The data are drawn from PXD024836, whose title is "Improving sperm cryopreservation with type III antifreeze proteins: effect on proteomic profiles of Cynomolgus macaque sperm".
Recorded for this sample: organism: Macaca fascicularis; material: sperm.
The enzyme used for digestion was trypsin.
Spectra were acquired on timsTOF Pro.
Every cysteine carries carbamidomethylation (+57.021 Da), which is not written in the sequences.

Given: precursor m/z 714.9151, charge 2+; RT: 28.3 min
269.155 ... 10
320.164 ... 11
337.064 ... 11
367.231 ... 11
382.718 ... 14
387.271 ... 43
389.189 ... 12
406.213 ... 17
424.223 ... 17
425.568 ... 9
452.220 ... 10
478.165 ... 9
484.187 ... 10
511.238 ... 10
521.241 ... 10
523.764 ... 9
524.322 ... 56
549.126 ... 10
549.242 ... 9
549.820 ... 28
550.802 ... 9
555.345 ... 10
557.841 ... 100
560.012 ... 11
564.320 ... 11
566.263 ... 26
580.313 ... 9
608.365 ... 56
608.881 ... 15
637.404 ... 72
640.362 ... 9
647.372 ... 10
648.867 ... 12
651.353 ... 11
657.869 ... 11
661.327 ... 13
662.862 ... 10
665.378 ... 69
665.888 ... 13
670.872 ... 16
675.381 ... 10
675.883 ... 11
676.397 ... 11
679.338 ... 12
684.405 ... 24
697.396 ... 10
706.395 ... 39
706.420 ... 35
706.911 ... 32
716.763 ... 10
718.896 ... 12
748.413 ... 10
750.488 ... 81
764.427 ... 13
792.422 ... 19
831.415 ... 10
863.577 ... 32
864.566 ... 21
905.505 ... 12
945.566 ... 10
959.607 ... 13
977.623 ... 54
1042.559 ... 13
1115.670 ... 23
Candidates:
- VNTHNLLIHLVR, probability 0.90
- VNTHNILIHLVR, probability 0.05
The sequence fits with Ile and with Leu.
PTMs: none; Bonds covered: 9 of 11; Measured neutral mass: 1427.816 Da; Stretches of unproven order: L10-R12
Marked peaks, assuming the first: y3 387.27 | y4 524.32 | y5 637.40 | y6 750.49 | y7 863.58 | y8 977.62 | y9(2+) 557.84 | y10(2+) 608.37 | y11(2+) 665.38 | b4 452.22 | b5 566.26 | b6 679.34 | b7 792.42 | b8 905.51 | b9 1042.56 | y6-NH3(2+) 367.23 | b5-NH3 549.24 | b6-H2O 661.33 | a4 424.22 | a6 651.35 | a7 764.43 | p-NH3(2+) 706.42